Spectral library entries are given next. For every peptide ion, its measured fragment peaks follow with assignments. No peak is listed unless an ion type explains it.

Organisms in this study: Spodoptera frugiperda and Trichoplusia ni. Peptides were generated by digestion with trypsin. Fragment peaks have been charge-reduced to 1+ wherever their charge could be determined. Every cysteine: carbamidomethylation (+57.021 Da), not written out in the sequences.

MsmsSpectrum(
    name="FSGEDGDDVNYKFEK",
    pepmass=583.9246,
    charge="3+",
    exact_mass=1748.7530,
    peak_list={120.081: (1.00, "Imm-F"), 1515.659: (0.55, "y13"), 207.113: (0.48, "a2"), 1329.592: (0.39, "y11"), 1602.695: (0.31, "y14"), 828.424: (0.29, "y6"), 147.113: (0.24, "y1"), 235.108: (0.21, "b2"), 423.224: (0.20, "y3"), 927.495: (0.18, "y7"), 129.102: (0.11, "y1-H2O"), 551.317: (0.11, "y4"), 187.071: (0.08, "internal GE"), 159.077: (0.07, "internal GE-CO"), 607.793: (0.07, "y10^2"), 258.146: (0.07, "y2-H2O"), 136.075: (0.06, "Imm-Y")}
)
Posterior probability: 99%